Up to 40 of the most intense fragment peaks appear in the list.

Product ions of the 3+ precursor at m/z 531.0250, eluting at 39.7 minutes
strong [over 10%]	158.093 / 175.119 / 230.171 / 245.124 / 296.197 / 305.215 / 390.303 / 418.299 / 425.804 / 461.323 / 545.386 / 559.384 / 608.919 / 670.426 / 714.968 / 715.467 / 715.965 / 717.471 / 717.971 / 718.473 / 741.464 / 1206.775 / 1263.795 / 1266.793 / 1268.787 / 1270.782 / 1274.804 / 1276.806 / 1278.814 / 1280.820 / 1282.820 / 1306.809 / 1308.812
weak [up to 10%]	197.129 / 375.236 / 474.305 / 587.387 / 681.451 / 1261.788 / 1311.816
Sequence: (tmtpro)-IK(tmtpro)APVVLSR
Conf.: 99%
Modifications: a TMTpro tag on the N-terminus and a TMTpro tag on K2
Chemical formula: C61[13C]14H133N15[15N]4O17
Calculated mass: 1590.0478 Da
Intensity explained: 32%
Bonds covered: 6 of 8
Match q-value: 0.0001
Protein's organism: Mus musculus
Precursor neutral mass: 1590.053 Da
Residues the ladder does not order: P4-V5, L7-S8
Explained peaks:
  158.093 y1-NH3
  175.119 y1
  245.124 y2-NH3
  296.197 internal-PVV
  305.215 intact tag
  375.236 y3
  390.303 a1
  418.299 b1
  425.804 b2++
  461.323 b3++
  474.305 y4
  559.384 b5++
  587.387 y8++
  608.919 b6++
  670.426 y6
  741.464 y7

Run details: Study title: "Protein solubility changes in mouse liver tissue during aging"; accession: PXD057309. Taxonomy: Mus musculus. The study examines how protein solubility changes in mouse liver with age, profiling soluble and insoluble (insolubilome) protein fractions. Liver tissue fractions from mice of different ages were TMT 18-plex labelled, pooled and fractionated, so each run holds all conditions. Sample details: run type: fraction series; material: liver; fraction: 15. The protein sample was treated with trypsin for digestion. Data were collected with HCD fragmentation on Orbitrap Exploris 480.